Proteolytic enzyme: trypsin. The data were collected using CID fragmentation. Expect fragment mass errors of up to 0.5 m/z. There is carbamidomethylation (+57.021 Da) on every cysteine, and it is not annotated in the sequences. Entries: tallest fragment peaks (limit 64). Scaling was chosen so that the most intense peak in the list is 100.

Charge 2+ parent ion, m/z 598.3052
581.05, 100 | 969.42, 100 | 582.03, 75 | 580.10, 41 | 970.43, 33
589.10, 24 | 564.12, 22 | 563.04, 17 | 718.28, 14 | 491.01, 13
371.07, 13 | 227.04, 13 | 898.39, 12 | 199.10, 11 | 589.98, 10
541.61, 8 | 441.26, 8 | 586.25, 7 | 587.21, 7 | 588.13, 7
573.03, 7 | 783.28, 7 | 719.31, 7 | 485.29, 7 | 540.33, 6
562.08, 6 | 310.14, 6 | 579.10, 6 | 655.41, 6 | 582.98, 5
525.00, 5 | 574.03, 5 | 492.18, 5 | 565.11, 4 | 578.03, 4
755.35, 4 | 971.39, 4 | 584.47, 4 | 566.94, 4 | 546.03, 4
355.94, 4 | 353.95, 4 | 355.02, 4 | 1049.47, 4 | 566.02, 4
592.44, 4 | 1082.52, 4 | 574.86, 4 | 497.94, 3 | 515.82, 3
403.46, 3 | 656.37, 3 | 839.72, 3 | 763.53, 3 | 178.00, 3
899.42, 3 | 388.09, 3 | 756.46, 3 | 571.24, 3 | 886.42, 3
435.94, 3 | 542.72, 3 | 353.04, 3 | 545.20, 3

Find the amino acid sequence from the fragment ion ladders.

Neutral mass 1194.596 Da (precursor m/z 598.3052, 2+).

y fragments, read from the C-terminus, starting with one water and one proton (19.018):
y2 310.14: +291.12 = tentatively C(+57.02) + M, or K/Q + Y, order unknown
y3 441.26: +131.12 = M
y4 540.33: +99.07 = V
y5 655.41: +115.08 = D
y6 783.28: +127.87 = K/Q
y7 898.39: +115.11 = D
y8 969.42: +71.03 = A
y9 1082.52: +113.10 = L/I
From the final y ion to the whole peptide (MH+): 113.08 = L/I

In the b series, reading runs from the N-terminus and begins at a proton (1.007):
b2 227.04: +226.03 = tentatively E + P, or L/I + L/I, order unknown
b? 755.35: +528.31 = a gap, left open
b? 886.42: +131.07 = M
b? 1049.47: +163.05 = Y
From: last b ion; to: whole peptide (MH+ - H2O); difference: 128.12 = K/Q

Answer: the peptide is IIADQDVMYK, with calculated mass 1194.595 Da. Note that the steps do not separate L from I or K from Q.

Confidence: 99%
Peak labels:
ion	m/z
y2	310.14
y3	441.26
y4	540.33
y5	655.41
y6	783.28
y7	898.39
y8	969.42
y9	1082.52
b2	227.04
b7	755.35
b8	886.42
b9	1049.47
a2	199.10
precursor-H2O++	589.10
y7 isotope	899.42
y8 isotope	970.43